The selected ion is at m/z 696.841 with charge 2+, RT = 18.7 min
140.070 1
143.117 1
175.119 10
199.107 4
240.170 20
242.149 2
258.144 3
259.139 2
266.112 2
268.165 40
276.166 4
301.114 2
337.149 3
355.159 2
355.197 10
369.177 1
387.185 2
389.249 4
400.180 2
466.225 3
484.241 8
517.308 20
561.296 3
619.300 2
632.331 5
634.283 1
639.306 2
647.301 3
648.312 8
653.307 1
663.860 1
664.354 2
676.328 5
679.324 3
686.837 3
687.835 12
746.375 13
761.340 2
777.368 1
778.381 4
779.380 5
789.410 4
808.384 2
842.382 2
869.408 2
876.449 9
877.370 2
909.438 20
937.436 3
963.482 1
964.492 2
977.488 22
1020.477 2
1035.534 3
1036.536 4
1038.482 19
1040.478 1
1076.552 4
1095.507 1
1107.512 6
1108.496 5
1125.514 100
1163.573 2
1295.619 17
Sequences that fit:
* [Acetyl]-PKSEYNDQLTR	0.70
* PK[Acetyl]SEYNDQLTR	0.25
The doubt is over which residue is modified.
Organism: Homo sapiens
Matched peaks for the first candidate: y_1 (175.119), y_2 (276.166), y_3 (389.249), y_4 (517.308), y_5 (632.331), y_6 (746.375), y_7 (909.438), y_8 (1038.482), y_9 (1125.514), b_1 (140.070), b_2 (268.165), b_3 (355.197), b_4 (484.241), b_5 (647.301), b_6 (761.340), y_2-NH3 (259.139), y_8-H2O (1020.477), y_9-H2O (1107.512), y_9-NH3 (1108.496), b_4-H2O (466.225), a_2 (240.170), precursor-H2O++ (687.835), internal-QL (242.149)

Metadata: The sample derives from Homo sapiens. Fragmentation by HCD.